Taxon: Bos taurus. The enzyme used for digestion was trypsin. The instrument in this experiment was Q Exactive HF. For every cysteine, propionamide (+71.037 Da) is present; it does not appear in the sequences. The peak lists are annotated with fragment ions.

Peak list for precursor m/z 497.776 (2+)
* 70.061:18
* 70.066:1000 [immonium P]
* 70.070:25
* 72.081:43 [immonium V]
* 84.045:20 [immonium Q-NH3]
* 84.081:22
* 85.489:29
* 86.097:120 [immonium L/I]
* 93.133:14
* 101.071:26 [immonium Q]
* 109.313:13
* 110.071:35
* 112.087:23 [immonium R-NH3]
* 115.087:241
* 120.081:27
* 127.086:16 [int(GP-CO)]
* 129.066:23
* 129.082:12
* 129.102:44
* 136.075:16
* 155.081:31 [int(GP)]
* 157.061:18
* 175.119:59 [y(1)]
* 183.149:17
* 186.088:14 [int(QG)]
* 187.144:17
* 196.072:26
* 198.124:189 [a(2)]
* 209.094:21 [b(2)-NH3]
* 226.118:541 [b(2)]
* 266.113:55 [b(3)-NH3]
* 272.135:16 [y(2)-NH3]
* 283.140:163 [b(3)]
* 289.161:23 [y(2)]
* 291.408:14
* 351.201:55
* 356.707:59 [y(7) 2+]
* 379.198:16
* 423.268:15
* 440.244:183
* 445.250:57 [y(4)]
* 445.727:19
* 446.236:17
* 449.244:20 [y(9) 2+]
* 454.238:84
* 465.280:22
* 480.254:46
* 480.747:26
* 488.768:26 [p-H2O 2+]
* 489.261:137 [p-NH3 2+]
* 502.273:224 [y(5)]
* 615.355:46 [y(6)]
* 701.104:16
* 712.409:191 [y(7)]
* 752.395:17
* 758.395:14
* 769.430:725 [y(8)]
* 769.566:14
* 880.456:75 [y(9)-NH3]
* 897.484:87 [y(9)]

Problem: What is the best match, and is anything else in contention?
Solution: PQGPIGGVNR [near certain]